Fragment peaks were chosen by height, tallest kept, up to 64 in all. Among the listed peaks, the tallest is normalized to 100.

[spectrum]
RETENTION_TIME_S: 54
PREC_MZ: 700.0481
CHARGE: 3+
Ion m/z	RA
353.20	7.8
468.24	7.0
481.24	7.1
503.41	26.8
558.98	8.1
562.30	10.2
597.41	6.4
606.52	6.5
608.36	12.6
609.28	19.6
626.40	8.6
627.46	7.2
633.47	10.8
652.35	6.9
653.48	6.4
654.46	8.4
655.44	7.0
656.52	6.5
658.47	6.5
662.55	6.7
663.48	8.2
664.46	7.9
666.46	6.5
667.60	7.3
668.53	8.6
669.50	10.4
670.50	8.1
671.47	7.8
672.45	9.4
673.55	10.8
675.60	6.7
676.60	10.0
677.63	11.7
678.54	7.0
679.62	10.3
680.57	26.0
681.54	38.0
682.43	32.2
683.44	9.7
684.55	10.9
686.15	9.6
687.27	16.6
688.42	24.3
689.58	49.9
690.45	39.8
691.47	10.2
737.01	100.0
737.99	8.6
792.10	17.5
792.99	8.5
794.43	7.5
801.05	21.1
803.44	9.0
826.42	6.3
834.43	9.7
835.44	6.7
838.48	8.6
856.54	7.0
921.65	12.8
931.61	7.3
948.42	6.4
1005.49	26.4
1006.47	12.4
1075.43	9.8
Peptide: QQLQQPEIQPNAAHLALAK
Match confidence: good
Could also be: nothing close
Mods: none
Theoretical neutral mass: 2097.1331 Da
Share of listed intensity explained: 34%
Cleavages seen: 6 of 18
Observed mass: 2097.122 Da
Residues the ladder does not order: L3-Q4, P6-Q9, P10-N11, H14-K19
Explained peaks:
  481.24 b4-NH3
  503.41 y10++
  608.36 b5-H2O
  626.40 b5
  652.35 y6
  679.62 b12-H2O++ or y13-H2O++
  688.42 y13++ or b12++
  737.01 y14++
  794.43 y8
  801.05 y15++
  834.43 b7-H2O
  921.65 y17++
  948.42 b8-NH3
  1005.49 y10
  1006.47 y10 13C

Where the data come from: Protein cleavage by trypsin. The data come from LTQ Orbitrap Velos. Fragment masses are of low resolution, good to about 0.5 m/z.